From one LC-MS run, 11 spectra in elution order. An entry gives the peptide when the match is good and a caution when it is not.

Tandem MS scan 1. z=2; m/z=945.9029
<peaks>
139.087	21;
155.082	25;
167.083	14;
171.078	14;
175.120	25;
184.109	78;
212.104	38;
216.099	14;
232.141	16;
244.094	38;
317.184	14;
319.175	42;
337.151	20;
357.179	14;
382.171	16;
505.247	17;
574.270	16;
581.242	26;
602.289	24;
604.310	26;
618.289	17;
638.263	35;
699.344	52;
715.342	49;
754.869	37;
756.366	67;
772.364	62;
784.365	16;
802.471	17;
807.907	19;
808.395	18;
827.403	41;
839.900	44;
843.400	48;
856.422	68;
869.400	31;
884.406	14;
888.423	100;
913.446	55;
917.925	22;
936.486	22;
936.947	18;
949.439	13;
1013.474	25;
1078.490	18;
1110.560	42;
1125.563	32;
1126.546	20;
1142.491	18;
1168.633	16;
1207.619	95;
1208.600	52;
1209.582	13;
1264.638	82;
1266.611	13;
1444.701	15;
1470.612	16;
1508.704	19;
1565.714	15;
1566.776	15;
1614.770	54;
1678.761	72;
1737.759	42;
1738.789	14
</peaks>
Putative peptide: NEIDNYEEDYQK(+27.99)M(+15.99)R (uncertain)
Peak labels:
b(2)	244.094
y(1)	175.120
y(8)	1142.491
y(8)-64	1078.490
b(3)	357.179
a(2)	216.099
y(6)	884.406
y(7)-64	949.439

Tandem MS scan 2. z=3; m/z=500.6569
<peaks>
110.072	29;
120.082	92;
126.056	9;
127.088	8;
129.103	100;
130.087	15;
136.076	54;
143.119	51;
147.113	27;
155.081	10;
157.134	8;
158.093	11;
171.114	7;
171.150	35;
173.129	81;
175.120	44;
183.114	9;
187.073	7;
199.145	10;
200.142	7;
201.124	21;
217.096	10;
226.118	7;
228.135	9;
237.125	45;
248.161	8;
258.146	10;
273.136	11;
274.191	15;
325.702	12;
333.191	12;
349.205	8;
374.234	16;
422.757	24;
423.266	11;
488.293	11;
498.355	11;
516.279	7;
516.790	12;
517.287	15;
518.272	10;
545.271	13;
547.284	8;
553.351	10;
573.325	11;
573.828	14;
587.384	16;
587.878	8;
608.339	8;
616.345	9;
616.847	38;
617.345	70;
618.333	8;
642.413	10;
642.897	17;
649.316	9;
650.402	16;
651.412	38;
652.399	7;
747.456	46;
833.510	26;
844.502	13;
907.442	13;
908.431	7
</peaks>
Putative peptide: VVQVVK(+14.02)PHTPLIR (outside chance)
Peak labels:
y(1)	175.120
y(11)^2	651.412
a(2)	171.150
imm. H	110.072
y(7)	833.510
y(11)-17^2	642.897
y(10)^2	587.384
y(1)-17	158.093
b(2)	199.145
y(11)-18^2	642.413

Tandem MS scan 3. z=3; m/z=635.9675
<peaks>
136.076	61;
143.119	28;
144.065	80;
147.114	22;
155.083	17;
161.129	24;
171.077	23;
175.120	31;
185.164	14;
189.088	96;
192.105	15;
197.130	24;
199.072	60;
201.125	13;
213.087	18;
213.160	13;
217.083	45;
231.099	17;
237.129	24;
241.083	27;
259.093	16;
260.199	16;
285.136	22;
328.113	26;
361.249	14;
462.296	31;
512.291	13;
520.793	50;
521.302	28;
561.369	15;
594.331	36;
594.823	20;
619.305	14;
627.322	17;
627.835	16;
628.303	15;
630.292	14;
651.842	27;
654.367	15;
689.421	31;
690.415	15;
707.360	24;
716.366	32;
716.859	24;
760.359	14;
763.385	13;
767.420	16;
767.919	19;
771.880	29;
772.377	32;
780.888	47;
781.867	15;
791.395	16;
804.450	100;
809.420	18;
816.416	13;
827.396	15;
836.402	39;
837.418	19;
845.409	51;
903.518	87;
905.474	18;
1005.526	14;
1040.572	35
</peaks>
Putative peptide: unassigned

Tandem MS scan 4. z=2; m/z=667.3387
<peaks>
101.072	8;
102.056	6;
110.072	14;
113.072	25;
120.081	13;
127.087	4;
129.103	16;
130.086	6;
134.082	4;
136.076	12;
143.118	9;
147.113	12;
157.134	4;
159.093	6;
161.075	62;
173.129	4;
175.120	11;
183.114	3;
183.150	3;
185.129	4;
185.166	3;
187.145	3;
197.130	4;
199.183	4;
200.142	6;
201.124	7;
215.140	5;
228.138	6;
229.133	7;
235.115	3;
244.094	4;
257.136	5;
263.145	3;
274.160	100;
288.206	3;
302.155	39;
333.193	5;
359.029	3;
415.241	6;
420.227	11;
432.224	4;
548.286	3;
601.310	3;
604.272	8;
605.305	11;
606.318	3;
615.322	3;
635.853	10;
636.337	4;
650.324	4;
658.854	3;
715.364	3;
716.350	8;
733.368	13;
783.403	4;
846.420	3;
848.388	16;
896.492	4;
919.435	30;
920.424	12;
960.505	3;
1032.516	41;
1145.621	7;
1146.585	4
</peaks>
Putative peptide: (+57.02)-MLLADQGQSWK (favoured)
Peak labels:
a(2)	274.160
a(1)	161.075
y(9)	1032.516
b(2)	302.155
y(8)	919.435
y(7)	848.388
y(1)-18	129.103
y(6)	733.368
y(1)	147.113
y(3)	420.227
y(5)	605.305
y(6)-17	716.350
imm. Q	101.072
y(10)	1145.621
b(3)	415.241
imm. W	159.093
y(1)-17	130.086
y(2)	333.193
int DQ	244.094
int LA-28	157.134
int LA	185.129
y(6)-18	715.364
y(4)	548.286
b(5)	601.310

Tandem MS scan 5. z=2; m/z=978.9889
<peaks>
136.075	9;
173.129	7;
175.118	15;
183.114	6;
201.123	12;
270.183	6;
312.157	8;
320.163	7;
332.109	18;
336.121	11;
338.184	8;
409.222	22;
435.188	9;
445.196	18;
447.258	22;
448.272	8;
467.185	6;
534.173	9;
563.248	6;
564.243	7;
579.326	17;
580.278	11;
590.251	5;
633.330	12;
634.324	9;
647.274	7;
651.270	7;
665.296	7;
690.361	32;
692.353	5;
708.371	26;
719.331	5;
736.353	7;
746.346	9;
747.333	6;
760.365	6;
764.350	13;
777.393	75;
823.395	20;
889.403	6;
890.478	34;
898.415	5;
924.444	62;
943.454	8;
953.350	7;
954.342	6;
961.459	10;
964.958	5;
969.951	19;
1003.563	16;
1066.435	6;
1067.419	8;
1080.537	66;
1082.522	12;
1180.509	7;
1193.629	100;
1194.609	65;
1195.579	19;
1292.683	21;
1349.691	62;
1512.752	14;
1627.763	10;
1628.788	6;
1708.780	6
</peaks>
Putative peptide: LSEDYGVLK(+27.99)TDEGIAYR (probable)
Matched intensity: 58%
Peak labels:
y(10)	1193.629
y(9)	1080.537
y(8)	924.444
y(12)	1349.691
y(6)-18	690.361
y(6)	708.371
y(3)	409.222
y(11)	1292.683
y(7)	823.395
b(4)	445.196
int SED	332.109
y(5)	579.326
y(1)	175.118
y(13)	1512.752
b(7)	764.350
b(2)	201.123
int DYG	336.121
imm. Y	136.075
b(7)-18	746.346
int DYGV	435.188
b(3)-18	312.157
y(2)	338.184
int YGV	320.163
b(6)-18	647.274
a(7)	736.353
a(2)	173.129
b(2)-18	183.114
int LK(+27.99)	270.183
b(5)-18	590.251

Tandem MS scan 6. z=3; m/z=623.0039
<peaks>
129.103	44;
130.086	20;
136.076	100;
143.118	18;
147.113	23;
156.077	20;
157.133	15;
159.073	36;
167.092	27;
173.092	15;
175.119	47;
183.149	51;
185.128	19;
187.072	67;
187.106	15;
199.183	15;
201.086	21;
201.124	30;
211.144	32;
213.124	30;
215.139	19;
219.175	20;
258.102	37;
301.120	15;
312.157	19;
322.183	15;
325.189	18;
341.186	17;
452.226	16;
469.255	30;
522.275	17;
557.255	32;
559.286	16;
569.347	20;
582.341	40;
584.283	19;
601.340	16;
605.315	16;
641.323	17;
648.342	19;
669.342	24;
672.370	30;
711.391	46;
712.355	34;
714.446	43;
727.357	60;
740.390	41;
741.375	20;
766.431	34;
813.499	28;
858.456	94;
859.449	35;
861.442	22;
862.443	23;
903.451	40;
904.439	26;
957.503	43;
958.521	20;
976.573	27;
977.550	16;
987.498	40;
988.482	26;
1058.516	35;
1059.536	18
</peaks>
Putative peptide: IPNIYAIGDVVAGPM(+15.99)LAH (uncertain); else IPNIYAIGDVVAGP(+15.99)MLAH (outside chance)
The fragments leave the site open.
Peak labels for the leading candidate:
imm. Y	136.076
a(2)	183.149
b(9)	957.503
y(7)	712.355
b(2)	211.144
b(6)	672.370
y(1)	156.077
y(5)	584.283
b(3)	325.189
b(5)	601.340

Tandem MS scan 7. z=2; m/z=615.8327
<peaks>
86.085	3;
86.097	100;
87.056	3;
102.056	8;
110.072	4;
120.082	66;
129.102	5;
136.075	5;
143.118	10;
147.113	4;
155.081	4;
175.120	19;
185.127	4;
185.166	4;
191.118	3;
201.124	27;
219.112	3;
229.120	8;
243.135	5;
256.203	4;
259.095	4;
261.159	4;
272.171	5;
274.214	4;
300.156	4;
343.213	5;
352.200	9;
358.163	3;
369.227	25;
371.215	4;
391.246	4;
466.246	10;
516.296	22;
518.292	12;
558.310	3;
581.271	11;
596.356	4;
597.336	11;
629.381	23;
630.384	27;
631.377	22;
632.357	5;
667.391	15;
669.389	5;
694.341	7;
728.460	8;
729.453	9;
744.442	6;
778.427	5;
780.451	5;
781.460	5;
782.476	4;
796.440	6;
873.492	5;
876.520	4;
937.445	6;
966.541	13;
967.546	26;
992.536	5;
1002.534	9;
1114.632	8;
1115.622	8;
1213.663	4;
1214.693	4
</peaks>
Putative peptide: DIEEIIDELK(+14.02) (outside chance); else DIEEIIDE(+14.02)LK (outside chance); else DIEEIID(+14.02)ELK (outside chance)
The fragments leave the site open.
Peak labels for the leading candidate:
imm. L/I	86.097
a(2)	201.124
y(5)	631.377
y(4)	518.292
y(1)-18	143.118
y(8)	1002.534
y(9)	1115.622
b(2)	229.120
imm. E	102.056
y(6)	744.442
y(7)	873.492
y(2)	274.214
y(2)-18	256.203
y(9)^2	558.310
b(3)	358.163

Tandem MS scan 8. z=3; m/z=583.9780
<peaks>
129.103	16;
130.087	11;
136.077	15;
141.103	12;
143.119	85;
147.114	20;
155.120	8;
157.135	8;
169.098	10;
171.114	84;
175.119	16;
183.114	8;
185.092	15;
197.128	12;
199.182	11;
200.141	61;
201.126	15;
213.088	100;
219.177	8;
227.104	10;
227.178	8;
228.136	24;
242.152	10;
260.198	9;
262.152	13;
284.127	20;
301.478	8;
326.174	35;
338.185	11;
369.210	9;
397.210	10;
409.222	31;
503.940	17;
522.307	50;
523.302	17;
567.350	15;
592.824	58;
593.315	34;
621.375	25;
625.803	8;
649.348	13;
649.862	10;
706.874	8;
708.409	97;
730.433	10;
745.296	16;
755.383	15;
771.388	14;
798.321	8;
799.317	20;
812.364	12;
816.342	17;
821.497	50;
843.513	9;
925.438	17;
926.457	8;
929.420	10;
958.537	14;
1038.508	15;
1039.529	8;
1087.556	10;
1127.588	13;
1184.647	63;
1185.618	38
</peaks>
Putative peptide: GLGTDE(+57.02)DAIISVLAYR (outside chance); else GLGTDED(+57.02)AIISVLAYR (outside chance); else GLGTD(+57.02)EDAIISVLAYR (outside chance); else (+57.02)-GLGTDEDAIISVLAYR (outside chance)
The fragments leave the site open.
Peak labels for the leading candidate:
y(6)	708.409
a(2)	143.119
b(2)	171.114
a(3)	200.141
y(7)	821.497
y(4)	522.307
y(3)	409.222
y(5)	621.375
b(3)	228.136
b(8)	816.342
y(1)	175.119
imm. Y	136.077
int IS	201.126
int II-28	199.182
y(2)	338.185
b(9)	929.420
int II	227.178
int IS-18	183.114

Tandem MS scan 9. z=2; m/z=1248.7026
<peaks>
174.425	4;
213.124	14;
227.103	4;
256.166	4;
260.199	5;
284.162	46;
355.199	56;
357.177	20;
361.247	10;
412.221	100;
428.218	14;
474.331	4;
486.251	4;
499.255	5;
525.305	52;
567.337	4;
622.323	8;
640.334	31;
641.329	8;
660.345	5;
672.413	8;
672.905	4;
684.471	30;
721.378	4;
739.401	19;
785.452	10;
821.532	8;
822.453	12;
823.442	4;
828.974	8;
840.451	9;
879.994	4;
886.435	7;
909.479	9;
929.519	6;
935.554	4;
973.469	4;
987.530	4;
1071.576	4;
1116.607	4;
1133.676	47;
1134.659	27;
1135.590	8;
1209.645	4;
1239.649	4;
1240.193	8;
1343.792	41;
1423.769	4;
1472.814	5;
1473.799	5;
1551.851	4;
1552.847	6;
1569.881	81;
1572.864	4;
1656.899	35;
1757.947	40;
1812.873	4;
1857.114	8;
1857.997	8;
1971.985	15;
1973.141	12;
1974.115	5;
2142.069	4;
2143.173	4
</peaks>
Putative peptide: (+27.99)-IAAAGLDVTSPEPLPTNHPLLTLK (probable)
Matched intensity: 54%
Peak labels:
b(5)	412.221
b(4)	355.199
b(6)	525.305
y(10)	1133.676
b(3)	284.162
b(7)	640.334
y(6)	684.471
int AGLD	357.177
b(8)	739.401
b(2)	213.124
y(14)^2	785.452
y(3)	361.247
b(9)	840.451
b(10)-18	909.479
y(12)^2	672.413
b(7)-18	622.323
y(15)^2	828.974
parent-17^2	1240.193
y(7)	821.532
y(2)	260.199
y(4)	474.331
int PE	227.103
a(3)	256.166

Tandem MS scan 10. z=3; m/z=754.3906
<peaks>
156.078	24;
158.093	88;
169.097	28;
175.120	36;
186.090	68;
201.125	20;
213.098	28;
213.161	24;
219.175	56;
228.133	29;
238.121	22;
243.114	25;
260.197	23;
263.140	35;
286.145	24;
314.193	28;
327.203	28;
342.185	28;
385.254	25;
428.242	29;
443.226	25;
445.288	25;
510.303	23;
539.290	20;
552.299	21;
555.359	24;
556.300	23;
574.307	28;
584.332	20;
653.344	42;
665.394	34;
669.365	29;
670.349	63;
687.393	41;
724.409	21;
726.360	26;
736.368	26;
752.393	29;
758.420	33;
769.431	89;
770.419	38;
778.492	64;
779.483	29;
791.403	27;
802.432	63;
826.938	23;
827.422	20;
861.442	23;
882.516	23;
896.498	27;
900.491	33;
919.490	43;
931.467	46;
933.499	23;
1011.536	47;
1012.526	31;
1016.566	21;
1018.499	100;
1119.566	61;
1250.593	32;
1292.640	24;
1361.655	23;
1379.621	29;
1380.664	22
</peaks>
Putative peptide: (+57.02)-GAGVTLNVLEMTSEDLENALK (uncertain)
Peak labels:
y(9)	1018.499
b(8)	769.431
a(2)	158.093
b(2)	186.090
b(7)	670.349
y(7)	802.432
y(10)	1119.566
b(10)	1011.536
y(8)	931.467
y(6)	687.393
y(11)	1250.593
y(12)	1379.621
y(4)-17	428.242
int LN	228.133
b(8)-17	752.393
int LNV	327.203
b(5)	443.226
b(3)	243.114
int VL	213.161
y(2)	260.197
b(9)	882.516
b(6)	556.300
int VT	201.125

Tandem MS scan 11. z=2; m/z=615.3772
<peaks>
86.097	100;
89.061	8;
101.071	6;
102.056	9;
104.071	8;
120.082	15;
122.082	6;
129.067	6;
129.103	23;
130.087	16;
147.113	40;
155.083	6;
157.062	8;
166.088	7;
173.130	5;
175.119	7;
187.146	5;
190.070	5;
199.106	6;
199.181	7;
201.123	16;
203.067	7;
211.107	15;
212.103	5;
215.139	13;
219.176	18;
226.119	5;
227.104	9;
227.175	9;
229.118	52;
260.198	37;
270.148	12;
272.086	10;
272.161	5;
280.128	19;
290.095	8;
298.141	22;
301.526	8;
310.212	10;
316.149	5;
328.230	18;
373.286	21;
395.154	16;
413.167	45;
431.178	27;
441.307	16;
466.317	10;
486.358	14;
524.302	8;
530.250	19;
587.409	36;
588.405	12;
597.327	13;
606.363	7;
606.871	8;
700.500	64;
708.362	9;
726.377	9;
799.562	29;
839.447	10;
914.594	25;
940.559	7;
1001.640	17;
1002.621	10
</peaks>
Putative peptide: (+27.99)-LSSDVLTLLIK (probable)
Matched intensity: 69%
Peak labels:
imm. L/I	86.097
y(6)	700.500
b(2)	229.118
b(4)-18	413.167
y(1)	147.113
y(2)	260.198
y(5)	587.409
y(7)	799.562
b(4)	431.178
y(8)	914.594
y(1)-18	129.103
b(3)-18	298.141
y(3)	373.286
b(5)	530.250
y(9)	1001.640
a(2)	201.123
int LTLL	441.307
y(1)-17	130.087
b(2)-18	211.107
y(4)	486.358
int LT	215.139
b(8)-18	839.447
b(7)-18	726.377
int LL	227.175
int SD	203.067
int LL-28	199.181
parent-18^2	606.363
int LT-28	187.146
b(3)	316.149

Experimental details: Sampled organism(s): Homo sapiens. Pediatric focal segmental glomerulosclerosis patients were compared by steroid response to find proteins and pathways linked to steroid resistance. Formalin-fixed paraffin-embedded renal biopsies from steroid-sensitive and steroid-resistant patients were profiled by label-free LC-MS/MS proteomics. Recorded for this sample: material: kidney biopsy, formalin-fixed paraffin-embedded; clinical group: focal segmental glomerulosclerosis (children). Digestion was done with trypsin. The peptide ions were fragmented by HCD; the mass spectrometer was Q Exactive HF.